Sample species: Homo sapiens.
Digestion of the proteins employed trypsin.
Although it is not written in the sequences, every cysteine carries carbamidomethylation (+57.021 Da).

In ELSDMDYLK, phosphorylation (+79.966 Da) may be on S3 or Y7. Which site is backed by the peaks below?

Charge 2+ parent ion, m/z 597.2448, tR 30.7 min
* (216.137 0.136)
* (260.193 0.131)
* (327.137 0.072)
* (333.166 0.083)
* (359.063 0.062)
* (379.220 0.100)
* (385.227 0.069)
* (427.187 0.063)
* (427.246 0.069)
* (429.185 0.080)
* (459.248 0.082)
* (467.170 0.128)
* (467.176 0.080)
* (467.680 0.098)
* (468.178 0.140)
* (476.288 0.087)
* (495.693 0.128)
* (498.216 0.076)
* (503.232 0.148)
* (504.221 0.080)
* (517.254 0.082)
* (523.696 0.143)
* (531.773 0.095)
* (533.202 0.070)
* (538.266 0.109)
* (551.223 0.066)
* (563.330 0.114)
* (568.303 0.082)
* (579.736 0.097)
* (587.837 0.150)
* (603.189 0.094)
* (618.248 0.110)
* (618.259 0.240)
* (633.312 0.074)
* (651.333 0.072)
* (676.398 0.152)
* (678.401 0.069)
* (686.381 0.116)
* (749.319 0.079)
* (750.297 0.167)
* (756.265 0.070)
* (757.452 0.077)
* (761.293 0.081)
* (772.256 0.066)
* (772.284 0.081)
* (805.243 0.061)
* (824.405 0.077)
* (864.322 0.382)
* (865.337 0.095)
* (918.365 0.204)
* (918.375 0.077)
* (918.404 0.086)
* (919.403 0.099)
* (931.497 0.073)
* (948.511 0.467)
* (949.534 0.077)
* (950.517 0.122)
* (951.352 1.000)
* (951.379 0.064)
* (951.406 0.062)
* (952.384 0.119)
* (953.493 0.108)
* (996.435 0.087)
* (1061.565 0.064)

Looking at y(3) at 503.232, y(4) at 618.248 and y(6) at 864.322, the match is with Y7, not with S3. Site: Y7. Peptide: ELSDMDY(ph)LK.

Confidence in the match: secure, 99%
Ion assignments:
260.193: y(2)
427.187: b(4)-H2O
467.176: y(7)-H2O²⁺
503.232: y(3)
603.189: internal MDY(ph)L
618.248: y(4)
864.322: y(6)
951.352: y(7)